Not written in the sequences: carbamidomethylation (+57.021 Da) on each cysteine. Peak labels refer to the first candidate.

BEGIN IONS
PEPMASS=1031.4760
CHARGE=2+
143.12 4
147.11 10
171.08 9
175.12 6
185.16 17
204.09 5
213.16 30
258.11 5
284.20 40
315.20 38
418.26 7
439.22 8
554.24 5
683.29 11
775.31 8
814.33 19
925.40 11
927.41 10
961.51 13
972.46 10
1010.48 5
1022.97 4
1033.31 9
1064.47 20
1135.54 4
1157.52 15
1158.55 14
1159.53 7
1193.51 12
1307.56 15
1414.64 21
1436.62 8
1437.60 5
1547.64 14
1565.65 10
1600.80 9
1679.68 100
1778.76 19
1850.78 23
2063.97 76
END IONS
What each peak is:
  147.11 y1
  439.22 y3
  554.24 y4
  683.29 y5
  814.33 y6
  927.41 y7
  1064.47 y8
  1193.51 y9
  1307.56 y10
  1679.68 y13
  1778.76 y14
  925.40 y15²⁺
  213.16 b2
  284.20 b3
  1135.54 b10
  1547.64 y12-NH3
  185.16 a2
  1022.97 precursor-NH3²⁺
  258.11 int(QE)
Candidates: {"VLAVN[Deamidated]QENEHLMEDYEK": 0.50, "VLAVNQ[Deamidated]ENEHLMEDYEK": 0.45}

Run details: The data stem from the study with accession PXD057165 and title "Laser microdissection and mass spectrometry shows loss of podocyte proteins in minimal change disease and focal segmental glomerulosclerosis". The sample was obtained from Homo sapiens. Observational proteomic study comparing podocyte proteins in laser-microdissected glomeruli from kidney biopsies of adults with minimal change disease and primary focal segmental glomerulosclerosis against membranous nephropathy (proteinuric control) and time-zero kidney transplant biopsies (nonproteinuric control). Each case was processed and analysed separately by label-free LC-MS/MS. Experimental condition: material: kidney glomeruli (laser-microdissected, FFPE biopsy); clinical group: primary focal segmental glomerulosclerosis. Proteolysis: trypsin. Mass spectrometer: Q Exactive.